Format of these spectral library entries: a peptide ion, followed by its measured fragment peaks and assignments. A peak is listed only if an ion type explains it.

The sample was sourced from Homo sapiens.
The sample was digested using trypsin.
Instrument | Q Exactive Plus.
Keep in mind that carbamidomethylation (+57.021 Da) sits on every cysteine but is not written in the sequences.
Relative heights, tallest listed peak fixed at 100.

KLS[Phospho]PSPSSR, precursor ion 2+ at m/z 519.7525
175.1189 9 y1
185.0914 2 PS internal
225.1582 9 b2-NH3
242.1860 30 b2
311.2075 18 b3-H3PO4
350.1727 6 y7-H3PO4²⁺
406.7159 6 y8-H3PO4²⁺
429.2065 4 y4-NH3
446.2330 14 y4
470.7631 71 parent-H3PO4²⁺
533.2691 5 y5
630.3190 100 y6
699.3397 68 y7-H3PO4
812.4265 27 y8-H3PO4
ID confidence: very high

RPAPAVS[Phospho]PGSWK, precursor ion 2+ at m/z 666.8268
147.1124 9 y1
159.0918 11 Imm-W
254.1605 4 b2
307.1873 2 b3-H2O
316.1634 2 y2-NH3
325.1974 2 b3
333.1916 8 y2
420.2243 3 y3
574.2968 16 y5
617.8375 100 parent-H3PO4²⁺
657.8212 5 parent-H2O²⁺
661.3762 24 b7-H3PO4
902.4833 10 b10-H3PO4
910.4756 3 y9-H3PO4
1088.5674 7 b11-H3PO4
ID confidence: very high

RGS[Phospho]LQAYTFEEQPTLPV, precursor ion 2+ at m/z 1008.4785
120.0805 17 Imm-F
171.1118 3 PT-CO internal
181.0965 37 PT-H2O internal
199.1069 11 PT internal
215.1384 100 y2
241.0797 7 EE-H2O internal
249.1224 5 TF internal
259.0922 3 EE internal
277.1179 6 FE internal
283.1487 3 b3-H3PO4
294.1787 16 PTL-H2O internal
312.1902 5 PTL internal
328.2214 10 y3
396.2332 3 b4-H3PO4
526.3206 9 y5
622.2662 9 b5
693.3030 22 b6
856.3674 33 b7
939.4025 25 b8-H2O
1233.5166 15 b10
1264.5933 8 b11-H3PO4
1392.6497 32 b12-H3PO4
ID confidence: very high